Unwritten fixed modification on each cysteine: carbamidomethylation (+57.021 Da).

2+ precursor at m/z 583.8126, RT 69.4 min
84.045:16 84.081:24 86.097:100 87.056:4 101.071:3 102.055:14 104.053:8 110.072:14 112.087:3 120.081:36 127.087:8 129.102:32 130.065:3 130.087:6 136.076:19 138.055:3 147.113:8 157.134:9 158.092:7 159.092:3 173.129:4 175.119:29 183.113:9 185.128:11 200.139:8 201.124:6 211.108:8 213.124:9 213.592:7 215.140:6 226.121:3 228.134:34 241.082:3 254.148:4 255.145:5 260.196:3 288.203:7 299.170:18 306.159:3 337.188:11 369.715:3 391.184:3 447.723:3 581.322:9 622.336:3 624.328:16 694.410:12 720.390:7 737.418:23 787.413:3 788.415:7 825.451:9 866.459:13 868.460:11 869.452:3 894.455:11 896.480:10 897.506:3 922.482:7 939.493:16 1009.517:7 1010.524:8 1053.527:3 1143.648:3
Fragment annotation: y1 +R (175.119) | y2 +M (306.159) | y4 +FK[Carbamyl] (624.328) | y5 +L (737.418) | y6 +M (868.460) | y7 +A (939.493) | y8 +N (1053.527) | b2 +LN (228.134) | b3 +A (299.170) | y1-NH3 (158.092) | y5-NH3 (720.390) | b2-NH3 (211.108) | a2 (200.139) | immonium L/I (86.097) | immonium N (87.056) | immonium M (104.053) | immonium R-NH3 (112.087) | immonium F (120.081)
Hits: {"LNAMLFK[Carbamyl]MR": "90%"}
Modifications: carbamylation on K7 | Chemical formula: C51H87N15O12S2 | Mass error: +0.5 ppm | Matched intensity: 48% | Bonds covered: 7 of 8 | From protein: Diaphanous (DPMN_113377, A0A9D4KIK3) | Measured neutral mass: 1165.611 Da | Order taken from the database: F6-K7

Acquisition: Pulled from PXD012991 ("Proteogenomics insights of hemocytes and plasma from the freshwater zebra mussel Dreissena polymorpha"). organism=Dreissena polymorpha. Enzyme used for proteolysis: trypsin. Mass spectrometer used: Q Exactive.